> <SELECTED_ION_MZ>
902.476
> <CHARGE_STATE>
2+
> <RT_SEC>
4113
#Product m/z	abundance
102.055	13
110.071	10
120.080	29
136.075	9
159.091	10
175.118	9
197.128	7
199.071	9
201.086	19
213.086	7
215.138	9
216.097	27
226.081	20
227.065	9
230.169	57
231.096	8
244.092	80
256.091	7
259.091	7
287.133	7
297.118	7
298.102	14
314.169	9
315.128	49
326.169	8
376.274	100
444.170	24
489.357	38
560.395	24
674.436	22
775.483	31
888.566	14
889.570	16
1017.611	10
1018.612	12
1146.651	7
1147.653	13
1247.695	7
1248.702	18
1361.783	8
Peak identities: 376.274: y1 | 489.357: y2 | 560.395: y3 | 674.436: y4 | 775.483: y5 | 888.566: y6 | 1017.611: y7 | 1146.651: y8 | 1247.695: y9 | 244.092: b2 | 315.128: b3 | 444.170: b4 | 226.081: b2-H2O | 227.065: b2-NH3 | 297.118: b3-H2O | 298.102: b3-NH3 | 216.097: a2 | 287.133: a3 | 197.128: int(LT-H2O) | 201.086: int(EA) | 213.086: int(TE-H2O) | 215.138: int(LT) | 231.096: int(TE) | 259.091: int(EE) | 314.169: int(AEL) | 102.055: immonium E | 230.169: whole tag | 1018.612: y7 isotope
Sequence: NEAELTEELTNAIK(+229.16) (prob. 0.99)
Modifications: a TMT 6/10/11-plex tag on K14 | Formula: C74[13C]4H131N18[15N]O29 | Bond coverage: 12 of 13 | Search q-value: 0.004 | Precursor neutral mass: 1802.937 Da

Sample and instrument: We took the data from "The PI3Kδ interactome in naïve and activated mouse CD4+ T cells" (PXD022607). The sample was taken from Mus musculus. The sample: material: CD4+ T cell blasts; extract: streptavidin affinity purification; mixed: p110δ-AviTag vs control pull-down, unstimulated vs TCR-stimulated. The protease used was trypsin. The measurements used Q Exactive Plus as the mass spectrometer and HCD for fragmentation.